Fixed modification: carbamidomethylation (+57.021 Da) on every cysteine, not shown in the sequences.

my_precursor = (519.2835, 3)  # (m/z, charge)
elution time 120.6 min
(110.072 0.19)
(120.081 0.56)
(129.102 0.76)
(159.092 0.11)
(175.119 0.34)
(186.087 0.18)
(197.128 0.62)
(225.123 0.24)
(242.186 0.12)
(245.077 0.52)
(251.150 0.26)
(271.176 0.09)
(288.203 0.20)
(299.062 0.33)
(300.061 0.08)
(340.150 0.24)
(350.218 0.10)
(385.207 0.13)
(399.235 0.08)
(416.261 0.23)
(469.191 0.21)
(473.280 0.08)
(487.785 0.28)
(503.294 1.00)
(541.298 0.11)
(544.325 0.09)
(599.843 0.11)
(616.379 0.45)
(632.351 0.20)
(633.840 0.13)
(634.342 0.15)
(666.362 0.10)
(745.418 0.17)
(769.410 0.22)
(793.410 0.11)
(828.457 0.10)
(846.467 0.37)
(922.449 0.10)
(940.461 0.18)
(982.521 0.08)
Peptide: (-17.03)-QLDELKTELSQLR
Confidence: 99%
Matched intensity: 62%
Cleavages seen: 11 of 12
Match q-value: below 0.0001
Organism: Nematostella vectensis
Measured neutral mass: 1554.829 Da
Residues the ladder does not order: Q1-L2
Ions assigned:
175.119	y1
288.203	y2
416.261	y3
503.294	y4
616.379	y5
745.418	y6
846.467	y7
487.785	y8(2+)
544.325	y9(2+)
666.362	y11(2+)
225.123	b2
340.150	b3
469.191	b4
940.461	b8
271.176	y2-NH3
399.235	y3-NH3
828.457	y7-H2O
599.843	y10-H2O(2+)
793.410	b7-H2O
922.449	b8-H2O
197.128	a2
242.186	int. LK
245.077	int. DE
Probably co-isolated: LHVKPSISTFTLGQVNVHNPFVR (5+), giving b2 251.150, b3 350.218, y5 632.351, y6 769.410, y8 982.521

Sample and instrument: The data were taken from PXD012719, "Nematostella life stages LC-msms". Biological source: Nematostella vectensis. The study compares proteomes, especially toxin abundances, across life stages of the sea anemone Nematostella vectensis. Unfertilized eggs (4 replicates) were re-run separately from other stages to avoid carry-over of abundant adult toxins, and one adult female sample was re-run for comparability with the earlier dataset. Protease for the digest: trypsin. Acquisition: HCD on Q Exactive.